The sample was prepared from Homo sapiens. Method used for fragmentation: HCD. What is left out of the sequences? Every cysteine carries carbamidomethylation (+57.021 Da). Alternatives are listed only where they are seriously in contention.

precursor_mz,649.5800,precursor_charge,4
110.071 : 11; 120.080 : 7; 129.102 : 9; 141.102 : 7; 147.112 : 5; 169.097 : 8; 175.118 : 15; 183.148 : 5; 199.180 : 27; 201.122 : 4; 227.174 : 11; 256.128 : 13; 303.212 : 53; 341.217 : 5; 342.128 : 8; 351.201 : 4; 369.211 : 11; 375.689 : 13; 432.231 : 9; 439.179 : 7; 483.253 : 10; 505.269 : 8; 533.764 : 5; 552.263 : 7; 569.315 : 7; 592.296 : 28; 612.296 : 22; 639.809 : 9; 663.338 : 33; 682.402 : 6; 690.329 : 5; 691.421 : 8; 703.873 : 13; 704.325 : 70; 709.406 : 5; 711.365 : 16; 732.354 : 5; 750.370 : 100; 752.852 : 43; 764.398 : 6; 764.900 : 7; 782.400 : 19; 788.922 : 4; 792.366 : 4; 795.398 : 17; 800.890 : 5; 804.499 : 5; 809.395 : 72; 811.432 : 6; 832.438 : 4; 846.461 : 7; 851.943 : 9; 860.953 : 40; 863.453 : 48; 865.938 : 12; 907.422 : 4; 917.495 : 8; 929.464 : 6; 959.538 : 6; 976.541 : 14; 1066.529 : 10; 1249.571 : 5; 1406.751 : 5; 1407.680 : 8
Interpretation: [Acetyl]-AGSINEVAFHPDEPIIISASSDKR 90%
Formula: C113H179N31O39
Bonds covered: 9 of 23
Observed mass: 2594.291 Da
Stretches of unproven order: A1-H10, P11-I15, S21-D22
Peaks accounted for: 110.071 is immonium H; 120.080 is immonium F; 169.097 is y4+++; 175.118 is y1; 303.212 is y2; 342.128 is int. PDE; 375.689 is y7++; 432.231 is y8++; 439.179 is int. PDEP; 505.269 is y4; 552.263 is int. PDEPI; 592.296 is y5; 663.338 is y6; 732.354 is y7-H2O; 750.370 is y7; 764.398 is y14++; 764.900 is y14++ M+1; 863.453 is y8; 976.541 is y9